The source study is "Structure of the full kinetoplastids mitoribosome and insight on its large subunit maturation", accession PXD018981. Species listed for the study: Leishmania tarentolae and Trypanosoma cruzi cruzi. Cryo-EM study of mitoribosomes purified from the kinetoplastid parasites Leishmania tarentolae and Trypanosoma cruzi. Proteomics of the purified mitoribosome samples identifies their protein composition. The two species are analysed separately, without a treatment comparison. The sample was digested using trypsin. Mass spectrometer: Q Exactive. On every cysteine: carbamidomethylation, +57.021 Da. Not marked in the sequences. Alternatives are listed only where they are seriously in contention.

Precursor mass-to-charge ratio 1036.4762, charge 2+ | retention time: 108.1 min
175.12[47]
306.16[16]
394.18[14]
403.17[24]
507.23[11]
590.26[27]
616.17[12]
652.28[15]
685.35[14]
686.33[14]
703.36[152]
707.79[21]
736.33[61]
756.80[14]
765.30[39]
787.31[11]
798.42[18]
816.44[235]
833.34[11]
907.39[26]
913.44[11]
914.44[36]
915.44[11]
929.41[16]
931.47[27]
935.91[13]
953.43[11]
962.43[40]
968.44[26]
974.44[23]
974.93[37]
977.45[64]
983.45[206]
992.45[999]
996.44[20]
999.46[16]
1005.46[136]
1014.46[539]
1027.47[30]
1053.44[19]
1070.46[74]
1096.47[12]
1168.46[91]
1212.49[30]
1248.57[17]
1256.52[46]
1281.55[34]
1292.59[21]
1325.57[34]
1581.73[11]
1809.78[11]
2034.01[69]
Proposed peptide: LTPAVNENYTDIPVSNMR plus a calcium ion in place of two protons (+37.947 Da), site not determined, probability 0.40
Precursor neutral mass: 2070.938 Da
What each peak is: 175.12 [y1] | 306.16 [y2] | 403.17 [y3-17] | 507.23 [y4] | 685.35 [y6-18] | 686.33 [y6-17] | 703.36 [y6] | 787.31 [y13-17^2] | 798.42 [y7-18] | 816.44 [y7] | 914.44 [y8-17] | 929.41 [y16^2] | 931.47 [y8] | 1027.47 [prec-18^2] | 1256.52 [b11] | 1292.59 [y11-17]